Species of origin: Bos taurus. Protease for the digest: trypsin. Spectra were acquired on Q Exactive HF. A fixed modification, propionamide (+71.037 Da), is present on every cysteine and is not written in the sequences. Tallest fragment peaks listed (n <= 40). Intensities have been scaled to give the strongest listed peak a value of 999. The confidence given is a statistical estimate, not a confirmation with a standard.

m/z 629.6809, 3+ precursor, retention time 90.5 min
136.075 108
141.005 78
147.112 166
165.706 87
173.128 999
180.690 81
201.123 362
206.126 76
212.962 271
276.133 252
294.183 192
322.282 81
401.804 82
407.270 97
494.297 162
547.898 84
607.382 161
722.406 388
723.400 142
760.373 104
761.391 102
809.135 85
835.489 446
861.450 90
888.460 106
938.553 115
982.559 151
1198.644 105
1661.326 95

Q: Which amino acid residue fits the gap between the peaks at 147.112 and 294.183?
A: Delta = 147.071; match: phenylalanine (F) (residue mass 147.068).

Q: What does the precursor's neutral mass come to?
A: The m/z less the proton mass (1.00728), all multiplied by 3, is 1886.021 Da.

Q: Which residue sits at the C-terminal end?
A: Lysine, K.

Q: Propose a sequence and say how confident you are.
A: {"SIFQTLNTFLDLSLFK": "99%"}

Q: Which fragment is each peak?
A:
| m/z | ion |
|---|---|
| 173.128 | a2 |
| 835.489 | y7 |
| 722.406 | y6 |
| 201.123 | b2 |
| 276.133 | internal FQ |
| 294.183 | y2 |
| 147.112 | y1 |
| 494.297 | y4 |
| 607.382 | y5 |
| 982.559 | y8 |
| 407.270 | y3 |

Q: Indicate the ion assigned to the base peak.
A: The ion at m/z 173.128 is a2, corresponding to the first 2 residues (SI), charge 1+, minus CO.

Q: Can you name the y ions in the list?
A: y1, y2, y3, y4, y5, y6, y7 and y8.